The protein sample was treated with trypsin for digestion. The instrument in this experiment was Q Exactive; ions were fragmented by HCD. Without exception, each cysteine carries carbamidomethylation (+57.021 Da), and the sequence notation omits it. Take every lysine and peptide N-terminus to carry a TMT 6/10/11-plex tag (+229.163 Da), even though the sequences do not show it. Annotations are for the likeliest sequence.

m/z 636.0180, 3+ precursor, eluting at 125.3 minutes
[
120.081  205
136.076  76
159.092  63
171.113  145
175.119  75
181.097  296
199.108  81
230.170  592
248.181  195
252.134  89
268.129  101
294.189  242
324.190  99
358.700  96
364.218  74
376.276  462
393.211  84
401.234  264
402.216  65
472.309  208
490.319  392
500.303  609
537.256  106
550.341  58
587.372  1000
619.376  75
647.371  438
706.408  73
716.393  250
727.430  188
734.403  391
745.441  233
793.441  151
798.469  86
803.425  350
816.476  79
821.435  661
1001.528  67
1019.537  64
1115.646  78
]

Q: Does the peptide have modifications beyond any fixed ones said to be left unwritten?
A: No reportable modification.

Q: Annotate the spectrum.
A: y1 +K (376.28); y2 +N (490.32); y3 +P (587.37); y3++ (294.19); y5 +GT (745.44); y6 +A (816.48); b2 +GN (401.23); b3 +V (500.30); b4 +F (647.37); b5 +S (734.40); b6 +S (821.44); b8 +PT (1019.54); y5-H2O (727.43); y5-H2O++ (364.22); y6-H2O (798.47); b5-H2O (716.39); b6-H2O (803.43); b8-H2O (1001.53); a3 (472.31); a4 (619.38); a5 (706.41); a6 (793.44); PT-CO internal (171.11); PT-H2O internal (181.10); PT internal (199.11); immonium F (120.08); intact tag (230.17)

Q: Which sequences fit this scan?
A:
1) GNVFSSPTAAGTPNK, firm, 99%

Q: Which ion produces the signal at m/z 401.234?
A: The ion at m/z 401.234 is b2, corresponding to the first 2 residues (GN), charge 1+.

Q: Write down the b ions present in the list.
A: b2, b3, b4, b5, b6 and b8.

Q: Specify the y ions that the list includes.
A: y1, y2, y3, y5 and y6.